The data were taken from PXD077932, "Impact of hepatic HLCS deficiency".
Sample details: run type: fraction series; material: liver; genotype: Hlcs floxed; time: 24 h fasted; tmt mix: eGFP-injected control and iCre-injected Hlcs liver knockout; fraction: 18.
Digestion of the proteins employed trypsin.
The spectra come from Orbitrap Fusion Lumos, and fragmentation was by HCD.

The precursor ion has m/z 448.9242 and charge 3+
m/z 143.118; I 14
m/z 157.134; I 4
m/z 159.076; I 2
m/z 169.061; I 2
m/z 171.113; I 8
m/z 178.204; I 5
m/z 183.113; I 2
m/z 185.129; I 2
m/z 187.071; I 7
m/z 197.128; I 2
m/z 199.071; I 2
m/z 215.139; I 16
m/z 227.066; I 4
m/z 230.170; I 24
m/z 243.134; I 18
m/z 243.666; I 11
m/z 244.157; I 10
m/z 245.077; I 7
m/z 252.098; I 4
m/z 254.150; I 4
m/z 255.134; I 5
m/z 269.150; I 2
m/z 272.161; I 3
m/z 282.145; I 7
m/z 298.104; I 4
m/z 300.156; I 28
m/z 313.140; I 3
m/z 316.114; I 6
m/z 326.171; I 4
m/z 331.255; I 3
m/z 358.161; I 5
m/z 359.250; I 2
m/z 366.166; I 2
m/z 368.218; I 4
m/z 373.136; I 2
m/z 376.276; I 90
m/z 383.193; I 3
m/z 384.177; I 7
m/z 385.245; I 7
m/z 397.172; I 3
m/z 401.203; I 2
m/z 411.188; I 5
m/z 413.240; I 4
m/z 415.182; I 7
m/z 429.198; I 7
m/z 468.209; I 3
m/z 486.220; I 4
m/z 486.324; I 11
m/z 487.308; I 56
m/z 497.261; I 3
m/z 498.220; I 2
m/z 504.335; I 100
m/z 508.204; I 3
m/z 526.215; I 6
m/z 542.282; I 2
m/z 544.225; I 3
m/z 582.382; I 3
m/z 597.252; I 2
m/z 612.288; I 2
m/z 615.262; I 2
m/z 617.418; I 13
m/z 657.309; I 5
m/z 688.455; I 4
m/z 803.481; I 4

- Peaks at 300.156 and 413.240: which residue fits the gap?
  gap=113.084; residue=leucine or isoleucine (L/I); residue mass=113.084

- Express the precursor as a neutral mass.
  Computed: 1343.751 Da. Method: (m/z − 1.00728) × 3.

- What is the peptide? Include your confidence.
  1. LEGLEDALQK[TMT6plex] (99%)

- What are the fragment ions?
  y1 at 376.276, y2 at 504.335, y3 at 617.418, y4 at 688.455, y5 at 803.481, y8(3+) at 368.218, b2 at 243.134, b3 at 300.156, b4 at 413.240, b5 at 542.282, b6 at 657.309, y1-NH3 at 359.250, y2-H2O at 486.324, y2-NH3 at 487.308, y2-NH3(2+) at 244.157, b3-H2O at 282.145, a2 at 215.139, a3 at 272.161, a4 at 385.245, internal GL-CO at 143.118, internal AL-CO at 157.134, internal EG-CO at 159.076, internal EG-H2O at 169.061, internal GL at 171.113, internal AL at 185.129, internal EG at 187.071, internal ED-H2O at 227.066, internal ED at 245.077, internal EDA-H2O at 298.104, internal EDA at 316.114, internal LED at 358.161, internal GLED at 415.182, internal EGLE at 429.198, tag ion at 230.170